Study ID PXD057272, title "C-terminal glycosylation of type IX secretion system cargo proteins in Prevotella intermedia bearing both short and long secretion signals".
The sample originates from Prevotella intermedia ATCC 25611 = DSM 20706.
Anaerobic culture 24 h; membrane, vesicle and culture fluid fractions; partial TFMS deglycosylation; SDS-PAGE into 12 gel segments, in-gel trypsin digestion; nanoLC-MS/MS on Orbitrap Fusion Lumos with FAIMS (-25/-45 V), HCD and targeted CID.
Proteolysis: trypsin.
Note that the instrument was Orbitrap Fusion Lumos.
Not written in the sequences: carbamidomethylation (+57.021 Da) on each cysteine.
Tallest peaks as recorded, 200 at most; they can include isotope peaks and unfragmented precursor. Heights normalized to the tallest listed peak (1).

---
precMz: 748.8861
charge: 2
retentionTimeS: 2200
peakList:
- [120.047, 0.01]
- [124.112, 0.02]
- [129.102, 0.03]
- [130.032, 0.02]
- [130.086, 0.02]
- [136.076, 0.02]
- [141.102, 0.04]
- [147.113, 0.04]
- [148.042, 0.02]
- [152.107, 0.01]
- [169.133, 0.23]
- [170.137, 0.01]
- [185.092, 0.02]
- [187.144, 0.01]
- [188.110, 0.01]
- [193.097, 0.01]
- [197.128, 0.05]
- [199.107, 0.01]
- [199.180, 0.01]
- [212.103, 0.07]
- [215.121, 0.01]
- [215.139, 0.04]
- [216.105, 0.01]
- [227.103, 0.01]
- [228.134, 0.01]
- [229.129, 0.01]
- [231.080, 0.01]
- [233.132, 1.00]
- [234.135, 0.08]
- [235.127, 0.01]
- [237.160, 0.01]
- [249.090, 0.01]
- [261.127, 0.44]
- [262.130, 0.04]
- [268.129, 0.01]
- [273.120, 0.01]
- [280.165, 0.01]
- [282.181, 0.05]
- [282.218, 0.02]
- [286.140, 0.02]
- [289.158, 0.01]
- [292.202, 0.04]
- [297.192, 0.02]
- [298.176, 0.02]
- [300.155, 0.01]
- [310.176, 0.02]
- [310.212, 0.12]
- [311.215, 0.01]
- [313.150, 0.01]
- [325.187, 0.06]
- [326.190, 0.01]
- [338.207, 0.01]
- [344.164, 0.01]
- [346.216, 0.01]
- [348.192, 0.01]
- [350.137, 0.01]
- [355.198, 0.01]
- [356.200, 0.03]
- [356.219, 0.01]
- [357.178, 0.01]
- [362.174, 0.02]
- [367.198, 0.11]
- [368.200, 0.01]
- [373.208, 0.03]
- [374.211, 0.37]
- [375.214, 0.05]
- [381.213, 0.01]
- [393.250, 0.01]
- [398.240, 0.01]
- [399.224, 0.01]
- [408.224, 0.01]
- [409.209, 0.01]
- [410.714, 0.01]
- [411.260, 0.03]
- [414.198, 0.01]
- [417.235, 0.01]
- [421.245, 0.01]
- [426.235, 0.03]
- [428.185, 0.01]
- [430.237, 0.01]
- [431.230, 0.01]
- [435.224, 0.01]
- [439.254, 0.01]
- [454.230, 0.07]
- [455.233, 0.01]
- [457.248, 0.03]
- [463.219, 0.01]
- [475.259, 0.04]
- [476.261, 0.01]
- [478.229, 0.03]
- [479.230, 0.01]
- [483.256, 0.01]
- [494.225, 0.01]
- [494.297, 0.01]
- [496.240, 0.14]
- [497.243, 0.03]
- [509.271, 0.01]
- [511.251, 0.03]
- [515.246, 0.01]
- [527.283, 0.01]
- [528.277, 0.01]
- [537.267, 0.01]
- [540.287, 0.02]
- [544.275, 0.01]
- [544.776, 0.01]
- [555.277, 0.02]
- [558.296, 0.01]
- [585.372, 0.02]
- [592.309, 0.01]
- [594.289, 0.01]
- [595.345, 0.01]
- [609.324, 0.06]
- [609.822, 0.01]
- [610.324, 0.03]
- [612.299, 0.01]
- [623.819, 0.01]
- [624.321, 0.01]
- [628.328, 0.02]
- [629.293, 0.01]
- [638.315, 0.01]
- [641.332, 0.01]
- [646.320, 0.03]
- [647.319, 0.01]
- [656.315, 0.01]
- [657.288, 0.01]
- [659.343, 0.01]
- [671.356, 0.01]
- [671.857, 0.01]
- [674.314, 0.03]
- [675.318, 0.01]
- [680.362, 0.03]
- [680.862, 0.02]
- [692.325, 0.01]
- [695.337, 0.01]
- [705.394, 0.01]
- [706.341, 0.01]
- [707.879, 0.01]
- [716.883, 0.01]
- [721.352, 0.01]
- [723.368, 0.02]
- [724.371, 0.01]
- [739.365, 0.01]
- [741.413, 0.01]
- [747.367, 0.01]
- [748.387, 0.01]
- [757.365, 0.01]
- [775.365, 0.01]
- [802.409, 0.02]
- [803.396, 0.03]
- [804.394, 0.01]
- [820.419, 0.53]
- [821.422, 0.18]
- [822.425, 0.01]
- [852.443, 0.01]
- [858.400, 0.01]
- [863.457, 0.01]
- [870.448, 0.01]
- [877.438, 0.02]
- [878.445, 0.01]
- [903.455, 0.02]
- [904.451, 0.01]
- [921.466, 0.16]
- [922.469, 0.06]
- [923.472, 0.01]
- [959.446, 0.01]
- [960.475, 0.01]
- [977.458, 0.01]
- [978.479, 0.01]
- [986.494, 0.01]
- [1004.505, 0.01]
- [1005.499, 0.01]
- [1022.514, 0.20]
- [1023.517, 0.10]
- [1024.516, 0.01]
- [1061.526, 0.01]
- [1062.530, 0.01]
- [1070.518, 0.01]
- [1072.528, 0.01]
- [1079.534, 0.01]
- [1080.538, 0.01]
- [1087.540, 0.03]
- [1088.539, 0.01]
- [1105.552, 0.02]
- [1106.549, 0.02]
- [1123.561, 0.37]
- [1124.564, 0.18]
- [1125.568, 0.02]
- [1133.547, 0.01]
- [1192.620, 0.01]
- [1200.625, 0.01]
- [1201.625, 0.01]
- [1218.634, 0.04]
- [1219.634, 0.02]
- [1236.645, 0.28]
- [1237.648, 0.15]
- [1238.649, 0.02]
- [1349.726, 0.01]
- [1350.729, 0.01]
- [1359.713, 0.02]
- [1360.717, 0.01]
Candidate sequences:
* M[Oxidation]ILTTTPNIEGYK (0.99)
Modified residues: oxidation on M1 | Formula: C66H109N15O22S | Explained intensity: 79% | Backbone bonds with an ion: 12 of 12 | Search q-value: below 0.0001 | Order taken from the database: none
Explained peaks:
ion	m/z
a1	120.047
y1-H2O	129.102
y1-NH3	130.086
imm(Y)	136.076
y1	147.113
LT-CO internal	187.144
b2-CH4SO	197.128
TP internal	199.107
PN internal	212.103
LT internal	215.139
NI internal	228.134
a2	233.132
a2 13C	234.135
b2	261.127
b2 13C	262.130
TTP internal	300.155
y2	310.176
b3-CH4SO	310.212
b3-CH4SO 13C	311.215
TPN internal	313.150
PNI internal	325.187
PNI internal 13C	326.190
a3	346.216
EGY internal	350.137
b3-H2O	356.200
NIE internal	357.178
y3	367.198
y3 13C	368.200
b3	374.211
b3 13C	375.214
y7²⁺	410.714
b4-CH4SO	411.260
TTPN internal	414.198
LTTT internal	417.235
TPNI internal	426.235
PNIE internal	454.230
PNIE internal 13C	455.233
b4-H2O	457.248
IEGY internal	463.219
b4	475.259
b4 13C	476.261
y4-H2O	478.229
y4-H2O 13C	479.230
y4	496.240
y4 13C	497.243
PNIEG internal	511.251
b5-H2O	558.296
y5	609.324
y5 13C	610.324
b6-H2O	659.343
PNIEGY internal	674.314
PNIEGY internal 13C	675.318
y6-NH3	706.341
precursor-CH4SO²⁺	716.883
y6	723.368
y6 13C	724.371
y7-H2O	802.409
y7-NH3	803.396
y7-NH3 13C	804.394
y7	820.419
y7 13C	821.422
y7 13C2	822.425
y8-H2O	903.455
y8-H2O 13C	904.451
y8	921.466
y8 13C	922.469
y8 13C2	923.472
y9-H2O	1004.505
y9	1022.514
y9 13C	1023.517
y9 13C2	1024.516
y10-H2O	1105.552
y10-H2O 13C	1106.549
y10	1123.561
y10 13C	1124.564
y10 13C2	1125.568
y11-H2O	1218.634
y11-H2O 13C	1219.634
y11	1236.645
y11 13C	1237.648
y11 13C2	1238.649
y12	1349.726
y12 13C	1350.729